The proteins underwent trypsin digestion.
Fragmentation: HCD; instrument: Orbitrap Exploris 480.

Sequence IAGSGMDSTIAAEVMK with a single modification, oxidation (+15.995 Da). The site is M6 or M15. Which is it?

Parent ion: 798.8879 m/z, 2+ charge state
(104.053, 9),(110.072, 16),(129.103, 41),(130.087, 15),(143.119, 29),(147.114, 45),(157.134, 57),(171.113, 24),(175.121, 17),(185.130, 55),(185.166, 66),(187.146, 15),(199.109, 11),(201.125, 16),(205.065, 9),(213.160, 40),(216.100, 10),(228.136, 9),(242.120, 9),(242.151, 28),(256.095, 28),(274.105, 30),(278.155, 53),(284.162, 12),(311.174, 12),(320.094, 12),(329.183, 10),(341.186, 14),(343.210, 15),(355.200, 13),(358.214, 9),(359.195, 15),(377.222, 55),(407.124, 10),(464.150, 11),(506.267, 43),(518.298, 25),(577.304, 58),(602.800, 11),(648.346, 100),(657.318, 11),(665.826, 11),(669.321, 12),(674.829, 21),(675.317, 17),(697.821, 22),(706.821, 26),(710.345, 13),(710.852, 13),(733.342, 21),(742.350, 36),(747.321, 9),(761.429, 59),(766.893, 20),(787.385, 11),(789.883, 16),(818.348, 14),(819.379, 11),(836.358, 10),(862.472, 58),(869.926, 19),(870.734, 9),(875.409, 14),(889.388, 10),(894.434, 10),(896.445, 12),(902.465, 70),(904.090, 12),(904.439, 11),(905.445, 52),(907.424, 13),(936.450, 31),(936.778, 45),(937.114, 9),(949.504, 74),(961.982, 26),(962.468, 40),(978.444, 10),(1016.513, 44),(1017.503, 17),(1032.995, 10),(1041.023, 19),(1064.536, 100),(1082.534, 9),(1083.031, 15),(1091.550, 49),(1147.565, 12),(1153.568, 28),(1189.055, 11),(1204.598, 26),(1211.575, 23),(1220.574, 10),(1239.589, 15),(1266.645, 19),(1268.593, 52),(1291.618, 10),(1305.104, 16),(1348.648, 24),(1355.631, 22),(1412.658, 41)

M6 fits y6 at 648.346, y9 at 949.504 and y10 at 1064.536; the alternative, M15, fails to. M6 carries the modification: IAGSGM(ox)DSTIAAEVMK.

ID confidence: 99%
Assigned peaks: 147.114 y1; 278.155 y2; 377.222 y3; 506.267 y4; 577.304 y5; 648.346 y6; 761.429 y7; 862.472 y8; 949.504 y9; 1064.536 y10; 1211.575 y11; 1268.593 y12; 1355.631 y13; 1412.658 y14; 706.821 y14²⁺; 742.350 y15²⁺; 185.130 b2; 242.151 b3; 329.183 b4; 836.358 b9; 1220.574 b13; 129.103 y1-H2O; 130.087 y1-NH3; 1147.565 y11-CH4SO; 1204.598 y12-CH4SO; 669.321 y13-H2O²⁺; 1348.648 y14-CH4SO; 674.829 y14-CH4SO²⁺; 697.821 y14-H2O²⁺; 710.345 y15-CH4SO²⁺; 733.342 y15-H2O²⁺; 311.174 b4-H2O; 818.348 b9-H2O; 157.134 a2; 766.893 precursor-CH4SO²⁺; 789.883 precursor-H2O²⁺; 205.065 GM(ox) internal; 216.100 AGS internal; 320.094 GM(ox)D internal; 407.124 SGM(ox)D internal; 104.053 immonium M; 710.852 y15-CH4SO²⁺+i
Apparently also in the isolation window: VLTGTIATNQELHNPATDTLER (3+, m/z 798.75): 175.121 y1; 213.160 b2; 518.298 y4; 902.465 y8; 1016.513 y9; 1153.568 y10; 1266.645 y11